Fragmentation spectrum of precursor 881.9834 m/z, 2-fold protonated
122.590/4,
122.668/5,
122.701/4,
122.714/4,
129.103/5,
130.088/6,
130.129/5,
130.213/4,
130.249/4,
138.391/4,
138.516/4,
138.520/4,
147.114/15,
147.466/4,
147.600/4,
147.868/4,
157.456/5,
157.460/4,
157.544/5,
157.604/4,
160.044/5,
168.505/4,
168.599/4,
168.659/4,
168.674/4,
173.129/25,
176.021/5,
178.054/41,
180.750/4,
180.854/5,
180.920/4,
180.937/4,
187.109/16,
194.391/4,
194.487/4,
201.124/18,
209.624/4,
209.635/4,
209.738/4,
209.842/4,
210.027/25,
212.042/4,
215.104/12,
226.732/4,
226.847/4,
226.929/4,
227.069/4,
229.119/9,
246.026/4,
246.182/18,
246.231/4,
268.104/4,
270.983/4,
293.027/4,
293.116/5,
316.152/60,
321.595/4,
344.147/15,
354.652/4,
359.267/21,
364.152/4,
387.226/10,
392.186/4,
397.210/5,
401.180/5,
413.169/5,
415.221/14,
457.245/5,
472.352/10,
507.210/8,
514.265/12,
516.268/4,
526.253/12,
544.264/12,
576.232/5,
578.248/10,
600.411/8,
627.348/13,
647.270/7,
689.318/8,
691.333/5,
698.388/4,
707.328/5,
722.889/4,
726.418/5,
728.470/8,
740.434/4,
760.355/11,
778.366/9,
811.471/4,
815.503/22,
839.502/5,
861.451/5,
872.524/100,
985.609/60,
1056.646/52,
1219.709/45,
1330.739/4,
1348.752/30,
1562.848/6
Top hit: SIDVEYALGSQQIIVK
Est. probability: 99%
PTMs: none
Monoisotopic mass: 1761.9513 Da
Precursor error: +0.6 ppm
Intensity explained: 67%
Cleavages seen: 14 of 15
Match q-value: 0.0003
Protein match: Large ribosomal subunit protein uL6 (rplF, Q1Q161)
Specificity: one end was not made by the enzyme
Residues the ladder does not order: S1-I2
Peak assignments: 147.11 = y1; 246.18 = y2; 359.27 = y3; 472.35 = y4; 600.41 = y5; 728.47 = y6; 815.50 = y7; 872.52 = y8; 985.61 = y9; 1056.65 = y10; 1219.71 = y11; 1348.75 = y12; 1562.85 = y14; 201.12 = b2; 316.15 = b3; 415.22 = b4; 544.26 = b5; 707.33 = b6; 778.37 = b7; 129.10 = y1-H2O; 130.09 = y1-NH3; 1330.74 = y12-H2O; 397.21 = b4-H2O; 526.25 = b5-H2O; 689.32 = b6-H2O; 760.36 = b7-H2O; 173.13 = a2; 387.23 = a4; 516.27 = a5; 187.11 = int(DV-CO); 215.10 = int(DV); 229.12 = int(ID); 293.12 = int(EY); 344.15 = int(DVE); 364.15 = int(EYA); 392.19 = int(VEY); 401.18 = int(GSQQ); 457.25 = int(SQQI); 507.21 = int(DVEY)

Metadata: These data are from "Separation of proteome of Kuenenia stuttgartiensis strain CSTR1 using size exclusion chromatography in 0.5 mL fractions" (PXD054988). Organism: Candidatus Kuenenia stuttgartensis. Conditions of this sample: run type: fraction series; strain: CSTR1; material: cell extract; extract: size exclusion fraction F4 (0.5 mL); fraction: F4. Proteolysis was carried out with trypsin. Instrument and fragmentation method: Orbitrap Fusion, HCD.